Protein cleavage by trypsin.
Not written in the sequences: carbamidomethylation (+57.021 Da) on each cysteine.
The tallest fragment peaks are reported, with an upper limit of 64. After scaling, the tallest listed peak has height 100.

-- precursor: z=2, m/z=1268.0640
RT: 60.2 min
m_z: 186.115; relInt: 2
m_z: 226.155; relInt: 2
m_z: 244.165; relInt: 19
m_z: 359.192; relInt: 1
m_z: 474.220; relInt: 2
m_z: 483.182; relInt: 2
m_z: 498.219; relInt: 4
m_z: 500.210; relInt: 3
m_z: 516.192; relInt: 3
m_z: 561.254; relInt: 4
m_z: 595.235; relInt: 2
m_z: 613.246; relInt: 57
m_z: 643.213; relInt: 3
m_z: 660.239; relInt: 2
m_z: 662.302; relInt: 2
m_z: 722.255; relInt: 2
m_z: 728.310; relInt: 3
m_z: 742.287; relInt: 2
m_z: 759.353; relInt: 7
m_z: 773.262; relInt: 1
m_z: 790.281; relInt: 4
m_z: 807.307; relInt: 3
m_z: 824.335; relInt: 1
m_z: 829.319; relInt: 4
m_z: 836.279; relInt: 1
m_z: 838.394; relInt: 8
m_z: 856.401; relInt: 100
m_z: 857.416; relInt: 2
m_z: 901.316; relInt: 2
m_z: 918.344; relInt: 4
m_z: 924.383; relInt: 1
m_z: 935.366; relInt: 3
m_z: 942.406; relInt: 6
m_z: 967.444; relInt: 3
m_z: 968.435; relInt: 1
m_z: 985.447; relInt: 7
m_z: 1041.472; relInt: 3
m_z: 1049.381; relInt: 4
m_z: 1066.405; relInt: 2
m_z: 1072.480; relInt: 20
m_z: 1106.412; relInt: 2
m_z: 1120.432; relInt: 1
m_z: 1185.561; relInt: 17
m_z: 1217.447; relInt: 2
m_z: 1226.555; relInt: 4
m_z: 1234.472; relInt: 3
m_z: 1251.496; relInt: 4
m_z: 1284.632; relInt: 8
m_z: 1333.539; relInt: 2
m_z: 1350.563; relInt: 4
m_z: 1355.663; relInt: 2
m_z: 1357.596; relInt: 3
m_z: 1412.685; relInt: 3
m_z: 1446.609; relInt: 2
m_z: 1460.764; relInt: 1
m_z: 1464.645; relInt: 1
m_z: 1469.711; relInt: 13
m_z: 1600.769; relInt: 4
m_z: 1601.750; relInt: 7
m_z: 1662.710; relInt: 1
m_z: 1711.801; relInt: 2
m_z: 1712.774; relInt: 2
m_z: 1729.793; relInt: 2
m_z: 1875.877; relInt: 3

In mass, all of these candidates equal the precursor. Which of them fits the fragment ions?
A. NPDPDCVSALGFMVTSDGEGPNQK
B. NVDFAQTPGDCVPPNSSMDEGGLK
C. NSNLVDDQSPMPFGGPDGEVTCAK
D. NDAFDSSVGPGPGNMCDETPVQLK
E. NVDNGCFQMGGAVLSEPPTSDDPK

Answer: E

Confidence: confident
Matched peaks:
244.165  y2
359.192  y3
474.220  y4
561.254  y5
662.302  y6
759.353  y7
856.401  y8
985.447  y9
1072.480  y10
1185.561  y11
1284.632  y12
1355.663  y13
1412.685  y14
1469.711  y15
1600.769  y16
1875.877  y18
500.210  b5
660.239  b6
807.307  b7
935.366  b8
1066.405  b9
1251.496  b12
1350.563  b13
226.155  y2-H2O
838.394  y8-H2O
967.444  y9-H2O
1711.801  y17-NH3
483.182  b5-NH3
643.213  b6-NH3
790.281  b7-NH3
918.344  b8-NH3
1049.381  b9-NH3
1106.412  b10-NH3
1234.472  b12-NH3
1333.539  b13-NH3
1446.609  b14-NH3
498.219  internal PPTSD
516.192  internal PTSDD
613.246  internal PPTSDD